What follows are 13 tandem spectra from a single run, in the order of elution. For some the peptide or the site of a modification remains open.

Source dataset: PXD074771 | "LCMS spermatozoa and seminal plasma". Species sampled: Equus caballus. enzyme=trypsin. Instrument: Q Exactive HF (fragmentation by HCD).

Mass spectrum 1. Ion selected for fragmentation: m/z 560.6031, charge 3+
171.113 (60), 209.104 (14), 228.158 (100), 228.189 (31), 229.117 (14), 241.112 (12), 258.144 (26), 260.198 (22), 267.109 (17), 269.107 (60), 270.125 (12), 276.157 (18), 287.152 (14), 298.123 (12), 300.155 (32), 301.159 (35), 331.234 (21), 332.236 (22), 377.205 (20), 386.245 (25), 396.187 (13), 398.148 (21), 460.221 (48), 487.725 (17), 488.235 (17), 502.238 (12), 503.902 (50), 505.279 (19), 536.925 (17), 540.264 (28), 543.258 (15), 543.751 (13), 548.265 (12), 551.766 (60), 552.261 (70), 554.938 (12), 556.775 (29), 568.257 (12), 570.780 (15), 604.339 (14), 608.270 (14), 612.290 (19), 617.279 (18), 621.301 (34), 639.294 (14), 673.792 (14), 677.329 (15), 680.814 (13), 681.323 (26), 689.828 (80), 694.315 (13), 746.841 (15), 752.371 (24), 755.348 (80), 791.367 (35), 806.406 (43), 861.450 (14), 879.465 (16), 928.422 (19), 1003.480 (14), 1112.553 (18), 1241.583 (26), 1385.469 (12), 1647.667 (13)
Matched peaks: {"y11++": 689.828, "y12++": 755.348, "b2": 171.113, "MH internal": 269.107, "y12+++": 503.902, "y11+++": 460.221, "y6": 791.367, "y10++": 621.301, "y9++": 556.775, "y4": 540.264, "y2-H2O": 258.144, "y11-NH3++": 681.323, "y10": 1241.583, "b7": 752.371, "MHE internal": 398.148, "y3": 377.205, "y7": 928.422, "y10-H2O++": 612.290, "y9": 1112.553, "y2": 276.157, "HE internal": 267.109, "y13+++": 536.925, "y5": 677.329, "b10++": 570.780, "y12-NH3++": 746.841, "b9": 1003.480, "b6": 639.294, "y11-H2O++": 680.814, "y6++": 396.187, "b12-NH3++": 694.315, "b9++": 502.238, "parent-NH3+++": 554.938, "MH-CO internal": 241.112, "y9-NH3++": 548.265, "b5": 568.257}
Potential peptides:
- AVMHEALHNHYTEK (0.99)
PTMs: none | Monoisotopic mass: 1678.7886 Da | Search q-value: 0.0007

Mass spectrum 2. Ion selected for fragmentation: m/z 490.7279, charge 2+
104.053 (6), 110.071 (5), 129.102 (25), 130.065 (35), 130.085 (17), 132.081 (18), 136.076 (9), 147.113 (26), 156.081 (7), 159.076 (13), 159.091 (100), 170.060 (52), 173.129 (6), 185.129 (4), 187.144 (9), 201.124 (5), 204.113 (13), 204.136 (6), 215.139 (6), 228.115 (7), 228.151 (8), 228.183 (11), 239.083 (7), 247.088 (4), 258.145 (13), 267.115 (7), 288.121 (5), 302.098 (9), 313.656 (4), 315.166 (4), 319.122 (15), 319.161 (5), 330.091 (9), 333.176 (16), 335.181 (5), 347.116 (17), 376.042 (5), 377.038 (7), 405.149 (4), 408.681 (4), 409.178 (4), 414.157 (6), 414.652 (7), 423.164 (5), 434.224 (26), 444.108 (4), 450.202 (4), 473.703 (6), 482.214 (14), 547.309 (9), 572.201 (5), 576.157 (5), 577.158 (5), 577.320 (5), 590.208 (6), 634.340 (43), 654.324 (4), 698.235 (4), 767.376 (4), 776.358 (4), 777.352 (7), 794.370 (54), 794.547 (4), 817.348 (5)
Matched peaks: {"W immonium": 159.091, "y6": 794.370, "y5": 634.340, "y3": 434.224, "y1": 147.113, "y1-H2O": 129.102, "b2": 347.116, "y1-NH3": 130.085, "y2": 333.176, "a2": 319.122, "parent-NH3++": 482.214, "y4": 547.309, "LT-CO internal": 187.144, "SL-CO internal": 173.129, "LT internal": 215.139, "TE(+57.02) internal": 288.121, "SL internal": 201.124, "y6-H2O": 776.358, "y2-H2O": 315.166}
Potential peptides:
- WC(+57.02)SLTE(+57.02)K (0.75)
- another sequence or form (0.25)

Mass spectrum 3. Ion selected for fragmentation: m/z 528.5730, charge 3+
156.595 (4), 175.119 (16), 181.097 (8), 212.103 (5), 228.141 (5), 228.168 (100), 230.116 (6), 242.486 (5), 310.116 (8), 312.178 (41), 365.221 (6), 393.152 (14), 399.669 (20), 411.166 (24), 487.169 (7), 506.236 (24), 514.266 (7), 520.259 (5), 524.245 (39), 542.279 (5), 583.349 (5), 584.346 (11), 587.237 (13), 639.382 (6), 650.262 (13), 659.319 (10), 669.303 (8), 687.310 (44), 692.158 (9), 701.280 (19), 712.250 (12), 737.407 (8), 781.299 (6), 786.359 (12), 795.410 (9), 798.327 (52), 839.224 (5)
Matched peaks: {"y6": 798.327, "b6": 687.310, "y2": 312.178, "b5": 524.245, "b5-H2O": 506.236, "b4": 411.166, "y6++": 399.669, "y5": 701.280, "y1": 175.119, "b4-H2O": 393.152, "y4": 587.237, "a6": 659.319, "b6-H2O": 669.303, "b3": 310.116, "y6-NH3": 781.299, "PN internal": 212.103, "y2++": 156.595}
Potential peptides:
- (+27.99)-GSHTLYVPNC(+57.02)DHR (0.85)
- another sequence or form (0.15)
PTMs: formylation on the N-terminus and carbamidomethylation on C10 | Monoisotopic mass: 1582.6947 Da | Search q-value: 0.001

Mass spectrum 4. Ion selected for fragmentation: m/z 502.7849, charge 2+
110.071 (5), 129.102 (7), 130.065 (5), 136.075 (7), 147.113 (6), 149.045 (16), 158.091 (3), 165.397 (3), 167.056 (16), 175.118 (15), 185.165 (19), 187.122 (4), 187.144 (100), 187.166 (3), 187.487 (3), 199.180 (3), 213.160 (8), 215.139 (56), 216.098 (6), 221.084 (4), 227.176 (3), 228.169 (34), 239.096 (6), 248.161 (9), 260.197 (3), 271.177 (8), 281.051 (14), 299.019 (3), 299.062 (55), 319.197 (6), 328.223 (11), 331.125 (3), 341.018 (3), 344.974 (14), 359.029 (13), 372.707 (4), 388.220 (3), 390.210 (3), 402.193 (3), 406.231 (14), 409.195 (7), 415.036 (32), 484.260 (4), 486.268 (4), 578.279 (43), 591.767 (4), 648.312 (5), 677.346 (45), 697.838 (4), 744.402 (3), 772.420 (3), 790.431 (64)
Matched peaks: {"a2": 187.144, "y8": 790.431, "b2": 215.139, "y7": 677.346, "y6": 578.279, "LV-CO internal": 185.165, "y4": 406.231, "b3": 328.223, "y2": 248.161, "LV internal": 213.160, "y1-H2O": 129.102, "y1": 147.113, "y3": 319.197, "GDSA internal": 331.125, "y8-H2O": 772.420, "LL-CO internal": 199.180, "LL internal": 227.176, "y4-H2O": 388.220}
Potential peptides:
- TLLVGDSATK (0.99)
PTMs: none | Monoisotopic mass: 1003.5550 Da | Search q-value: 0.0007 | Protein: N(4)-(Beta-N-acetylglucosaminyl)-L-asparaginase (AGA, A0A5F5PLI4)

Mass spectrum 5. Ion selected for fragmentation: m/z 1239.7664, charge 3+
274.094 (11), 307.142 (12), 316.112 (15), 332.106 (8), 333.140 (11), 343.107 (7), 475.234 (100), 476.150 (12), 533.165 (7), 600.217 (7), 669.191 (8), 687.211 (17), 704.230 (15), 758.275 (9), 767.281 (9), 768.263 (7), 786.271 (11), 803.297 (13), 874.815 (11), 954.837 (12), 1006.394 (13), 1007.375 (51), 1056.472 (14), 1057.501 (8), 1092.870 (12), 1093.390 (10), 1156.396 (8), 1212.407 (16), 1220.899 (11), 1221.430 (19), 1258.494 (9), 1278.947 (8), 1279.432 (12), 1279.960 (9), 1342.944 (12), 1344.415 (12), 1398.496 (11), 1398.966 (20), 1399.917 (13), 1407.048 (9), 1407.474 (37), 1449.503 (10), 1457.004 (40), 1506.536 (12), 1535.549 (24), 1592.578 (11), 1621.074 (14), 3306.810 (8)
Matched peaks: {"y4": 475.234, "y8": 1007.375, "y26++": 1535.549, "y23-H2O++": 1398.966, "b7-NH3": 687.211, "y20-H2O++": 1212.407, "b3": 316.112, "b7": 704.230, "y28++": 1621.074, "b8": 803.297, "y18++": 1092.870, "b4": 476.150, "y2": 307.142, "b8-NH3": 786.271, "y27++": 1592.578, "C(+57.02)GN internal": 332.106, "b5": 533.165}
Potential peptides:
- DAEC(+57.02)GNGVVEEDEQC(+57.02)DC(+57.02)GSAC(+57.02)DDHPC(+57.02)C(+57.02)DPAC(+57.02)K picked at isotope +1 (0.90)
PTMs: carbamidomethylation on C4, carbamidomethylation on C15, carbamidomethylation on C17, carbamidomethylation on C21, carbamidomethylation on C26, carbamidomethylation on C27 and carbamidomethylation on C31 | Monoisotopic mass: 3715.2626 Da | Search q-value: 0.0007 | Protein: Disintegrin and metalloproteinase domain-containing protein 1a-like (LOC100057504, F7D753)

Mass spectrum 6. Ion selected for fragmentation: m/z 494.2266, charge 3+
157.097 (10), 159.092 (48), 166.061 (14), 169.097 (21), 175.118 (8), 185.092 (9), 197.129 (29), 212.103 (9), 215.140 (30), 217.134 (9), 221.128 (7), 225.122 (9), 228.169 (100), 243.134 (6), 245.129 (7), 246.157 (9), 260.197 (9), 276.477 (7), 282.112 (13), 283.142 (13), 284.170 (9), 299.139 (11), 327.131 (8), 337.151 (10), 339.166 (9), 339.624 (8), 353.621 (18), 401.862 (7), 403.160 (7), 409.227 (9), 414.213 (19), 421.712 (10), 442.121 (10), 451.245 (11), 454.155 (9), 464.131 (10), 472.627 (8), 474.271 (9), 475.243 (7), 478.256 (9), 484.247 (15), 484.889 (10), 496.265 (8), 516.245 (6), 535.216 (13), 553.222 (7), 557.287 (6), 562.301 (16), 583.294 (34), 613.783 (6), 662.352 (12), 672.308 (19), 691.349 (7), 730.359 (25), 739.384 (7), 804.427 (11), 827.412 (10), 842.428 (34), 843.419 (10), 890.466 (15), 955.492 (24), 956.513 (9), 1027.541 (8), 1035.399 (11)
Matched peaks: {"W immonium": 159.092, "b6++": 353.621, "y7": 890.466, "b1": 166.061, "y5": 662.352, "b9": 1035.399, "b4": 454.155, "y2": 260.197, "y8": 1027.541}
Potential peptides:
- (+27.99)-HC(+57.02)AGHDLSEWLK (0.65)
- another sequence or form (0.35)

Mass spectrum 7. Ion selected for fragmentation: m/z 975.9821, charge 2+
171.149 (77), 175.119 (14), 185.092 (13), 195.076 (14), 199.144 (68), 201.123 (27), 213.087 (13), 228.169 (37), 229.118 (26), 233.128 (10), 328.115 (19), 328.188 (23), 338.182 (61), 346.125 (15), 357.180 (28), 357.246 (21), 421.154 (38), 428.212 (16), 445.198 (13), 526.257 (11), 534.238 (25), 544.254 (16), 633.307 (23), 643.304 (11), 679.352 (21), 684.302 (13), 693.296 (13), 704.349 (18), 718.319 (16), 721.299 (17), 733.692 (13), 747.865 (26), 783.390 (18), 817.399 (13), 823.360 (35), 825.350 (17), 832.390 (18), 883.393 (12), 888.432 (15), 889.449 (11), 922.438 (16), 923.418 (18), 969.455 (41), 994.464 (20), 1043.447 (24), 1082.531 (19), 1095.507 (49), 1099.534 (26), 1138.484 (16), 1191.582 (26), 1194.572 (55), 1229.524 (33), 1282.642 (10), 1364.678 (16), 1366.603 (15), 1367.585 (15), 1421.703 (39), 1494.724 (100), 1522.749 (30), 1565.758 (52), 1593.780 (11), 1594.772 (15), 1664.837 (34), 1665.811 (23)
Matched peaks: {"y2": 338.182, "y10": 1194.572, "y9": 1095.507, "y13": 1421.703, "y14": 1522.749, "b3": 357.180, "a2": 201.123, "b2": 229.118, "y5": 679.352, "y8": 994.464, "y7": 923.418, "b4": 428.212, "y12": 1364.678, "b16-H2O": 1594.772, "y1": 175.119, "y15": 1593.780, "b7": 643.304}
Potential peptides:
- DIQATGGIVTAEDLNNYR picked at isotope +1 (0.99)
PTMs: none | Monoisotopic mass: 1948.9490 Da | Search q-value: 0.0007

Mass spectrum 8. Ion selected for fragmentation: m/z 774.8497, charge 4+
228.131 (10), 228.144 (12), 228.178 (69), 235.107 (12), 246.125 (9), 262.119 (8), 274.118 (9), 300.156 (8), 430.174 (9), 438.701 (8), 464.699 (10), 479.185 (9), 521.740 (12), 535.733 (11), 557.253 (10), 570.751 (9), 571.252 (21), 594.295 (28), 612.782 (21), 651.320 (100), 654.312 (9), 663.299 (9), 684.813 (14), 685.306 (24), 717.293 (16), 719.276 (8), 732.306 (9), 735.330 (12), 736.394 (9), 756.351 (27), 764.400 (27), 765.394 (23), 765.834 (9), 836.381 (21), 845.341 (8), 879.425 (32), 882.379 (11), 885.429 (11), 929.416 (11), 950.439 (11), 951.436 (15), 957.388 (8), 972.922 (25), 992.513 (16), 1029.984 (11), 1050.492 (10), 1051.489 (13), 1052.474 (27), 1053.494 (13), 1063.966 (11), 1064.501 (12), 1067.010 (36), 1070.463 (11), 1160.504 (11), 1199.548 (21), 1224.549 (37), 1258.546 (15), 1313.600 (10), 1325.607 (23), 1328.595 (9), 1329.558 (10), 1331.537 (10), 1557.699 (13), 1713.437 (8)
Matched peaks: {"y10": 1224.549, "y13++": 756.351, "y16++": 972.922, "y11": 1325.607, "y10++": 612.782, "b14++": 836.381, "b7-H2O": 717.293, "b8": 882.379, "y15++": 929.416, "y11++": 663.299, "y11-H2O++": 654.312}
Potential peptides:
- C(+57.02)TTDGSLFRISWC(+57.02)SVTPNYDHHGAWK picked at isotope +1 (0.85)
- another sequence or form (0.15)
PTMs: carbamidomethylation on C1 and carbamidomethylation on C13 | Monoisotopic mass: 3094.3814 Da | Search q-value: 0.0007

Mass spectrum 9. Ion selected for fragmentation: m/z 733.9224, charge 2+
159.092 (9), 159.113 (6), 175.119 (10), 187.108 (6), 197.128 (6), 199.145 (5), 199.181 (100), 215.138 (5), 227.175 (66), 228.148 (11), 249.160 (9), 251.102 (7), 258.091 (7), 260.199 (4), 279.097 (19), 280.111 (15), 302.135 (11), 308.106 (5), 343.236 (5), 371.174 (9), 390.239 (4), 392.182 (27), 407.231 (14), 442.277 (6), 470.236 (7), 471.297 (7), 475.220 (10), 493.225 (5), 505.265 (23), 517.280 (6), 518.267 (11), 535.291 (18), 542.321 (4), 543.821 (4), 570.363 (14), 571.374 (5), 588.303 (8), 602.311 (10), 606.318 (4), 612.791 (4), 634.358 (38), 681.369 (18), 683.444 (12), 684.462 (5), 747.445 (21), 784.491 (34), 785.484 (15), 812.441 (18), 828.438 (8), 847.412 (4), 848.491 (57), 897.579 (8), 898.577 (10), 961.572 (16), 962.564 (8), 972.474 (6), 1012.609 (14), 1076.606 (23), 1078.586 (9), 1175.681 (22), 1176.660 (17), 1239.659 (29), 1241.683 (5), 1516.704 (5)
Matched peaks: {"a2": 199.181, "b2": 227.175, "y7": 848.491, "y5": 634.358, "y7-CH4SO": 784.491, "y10": 1239.659, "LYD internal": 392.182, "b4": 505.265, "y9": 1076.606, "y6": 747.445, "YD internal": 279.097, "y4": 535.291, "y8": 961.572, "y3": 407.231, "y5-CH4SO": 570.363, "y9-CH4SO": 1012.609, "y6-CH4SO": 683.444, "y4-NH3": 518.267, "y8-CH4SO isotope": 898.577, "y8-CH4SO": 897.579, "YD-CO internal": 251.102, "IT-H2O internal": 197.128, "y4-H2O": 517.280, "IT internal": 215.138, "y3-CH4SO": 343.236, "b3": 390.239, "y2": 260.199}
Potential peptides:
- LLYDITIVQM(+15.99)IK picked at isotope +1 (0.99)
PTMs: oxidation on M10 | Monoisotopic mass: 1464.8262 Da | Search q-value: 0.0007 | Protein: Metalloproteinase inhibitor 2 (A0A3Q2H3B8)

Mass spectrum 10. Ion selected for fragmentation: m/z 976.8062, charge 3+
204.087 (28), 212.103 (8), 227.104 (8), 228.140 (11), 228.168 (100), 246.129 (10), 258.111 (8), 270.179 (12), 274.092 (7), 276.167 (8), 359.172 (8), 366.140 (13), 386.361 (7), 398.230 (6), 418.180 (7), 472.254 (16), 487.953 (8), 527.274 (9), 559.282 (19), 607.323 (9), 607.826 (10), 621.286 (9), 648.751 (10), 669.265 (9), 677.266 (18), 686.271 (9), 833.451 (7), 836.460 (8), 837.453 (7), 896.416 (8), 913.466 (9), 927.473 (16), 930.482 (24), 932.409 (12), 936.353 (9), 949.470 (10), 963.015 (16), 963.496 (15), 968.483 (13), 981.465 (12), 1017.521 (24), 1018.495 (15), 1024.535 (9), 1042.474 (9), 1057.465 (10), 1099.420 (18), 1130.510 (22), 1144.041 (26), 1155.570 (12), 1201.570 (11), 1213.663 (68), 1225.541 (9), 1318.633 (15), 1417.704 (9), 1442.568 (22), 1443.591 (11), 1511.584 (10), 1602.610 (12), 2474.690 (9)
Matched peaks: {"y20++": 1144.041, "y5": 559.282, "y4": 472.254, "y11": 1318.633, "y10": 1155.570, "y17++": 981.465, "b3": 270.179, "b9-NH3": 949.470, "y9": 1024.535, "b5": 527.274, "y12": 1417.704, "y15++": 896.416}
Potential peptides:
- GLVQENPEVAVDC(+57.02)VVYMSQHISPAER picked at isotope +1 (0.85)
- GLVQEN(+0.98)PEVAVDC(+57.02)VVYMSQHISPAER (0.05)
Either deamidation, or the instrument picked a heavier isotope.
PTMs: carbamidomethylation on C13 | Monoisotopic mass: 2926.3953 Da | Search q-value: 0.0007 | Protein: Acetyl-CoA carboxylase 1 (ACACB, F6WVE9)

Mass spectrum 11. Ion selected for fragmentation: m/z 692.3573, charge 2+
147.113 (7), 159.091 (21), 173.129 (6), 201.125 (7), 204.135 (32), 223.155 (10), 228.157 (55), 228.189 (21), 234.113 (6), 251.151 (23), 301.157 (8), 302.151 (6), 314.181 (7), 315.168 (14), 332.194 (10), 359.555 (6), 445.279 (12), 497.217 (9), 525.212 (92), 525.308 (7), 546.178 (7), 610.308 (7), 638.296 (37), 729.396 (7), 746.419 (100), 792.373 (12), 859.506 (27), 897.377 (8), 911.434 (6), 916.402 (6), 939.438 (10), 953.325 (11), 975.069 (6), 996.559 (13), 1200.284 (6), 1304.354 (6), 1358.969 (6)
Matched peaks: {"y7": 746.419, "b4": 525.212, "b5": 638.296, "y2": 204.135, "y8": 859.506, "LH internal": 251.151, "y3-NH3": 315.168, "y9": 996.559, "b7": 792.373, "y4": 445.279, "y3": 332.194, "LH-CO internal": 223.155, "b8": 939.438, "a4": 497.217, "y7-NH3": 729.396, "y3-H2O": 314.181, "b11-H2O++": 610.308, "y1": 147.113, "PGF internal": 302.151}
Potential peptides:
- (+27.99)-DMLHLPGFLQGK (0.85)
- another sequence or form (0.15)
PTMs: formylation on the N-terminus | Monoisotopic mass: 1382.7017 Da | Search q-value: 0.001 | Protein: Transmembrane protein 190 (TMEM190, A0A3Q2HJ43)

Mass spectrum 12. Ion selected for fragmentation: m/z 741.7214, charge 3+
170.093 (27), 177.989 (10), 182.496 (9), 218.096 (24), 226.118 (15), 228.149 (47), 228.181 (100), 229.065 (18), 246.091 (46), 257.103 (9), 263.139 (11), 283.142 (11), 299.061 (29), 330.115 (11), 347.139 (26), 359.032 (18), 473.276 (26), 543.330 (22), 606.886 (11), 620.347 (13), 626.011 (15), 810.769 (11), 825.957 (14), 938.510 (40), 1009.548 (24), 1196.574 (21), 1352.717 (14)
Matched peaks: {"b2": 246.091, "y16++": 938.510, "b3": 347.139, "y8": 1009.548, "a2": 218.096, "y4": 543.330, "b11-NH3": 1196.574, "b2-NH3": 229.065, "y16+++": 626.011, "PQ internal": 226.118, "y14++": 825.957, "PQG internal": 283.142, "b3-NH3": 330.115}
Potential peptides:
- NMTPQGLQIMVEHLSPWIK picked at isotope +1 (0.90)
PTMs: none | Monoisotopic mass: 2221.1388 Da | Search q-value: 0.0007 | Protein: Maestro heat like repeat family member 1 (MROH1, A0A9L0QY36)

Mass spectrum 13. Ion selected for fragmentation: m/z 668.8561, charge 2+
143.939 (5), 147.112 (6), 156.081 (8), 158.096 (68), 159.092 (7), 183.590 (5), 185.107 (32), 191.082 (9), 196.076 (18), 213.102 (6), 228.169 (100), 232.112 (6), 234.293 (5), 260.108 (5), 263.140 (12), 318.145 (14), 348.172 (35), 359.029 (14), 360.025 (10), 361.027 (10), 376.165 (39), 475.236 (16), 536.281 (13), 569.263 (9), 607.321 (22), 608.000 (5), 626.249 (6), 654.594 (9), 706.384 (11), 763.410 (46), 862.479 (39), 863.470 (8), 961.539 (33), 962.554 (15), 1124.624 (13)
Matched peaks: {"y8": 763.410, "y9": 862.479, "b2": 376.165, "a2": 348.172, "y10": 961.539, "a1": 185.107, "y6": 607.321, "b3": 475.236, "y11": 1124.624, "y5": 536.281, "YV internal": 263.140, "y7": 706.384, "W immonium": 159.092, "b1": 213.102, "y1": 147.112}
Potential peptides:
- (+26.02)-WYVVGVAGNAFK (0.80)
- another sequence or form (0.20)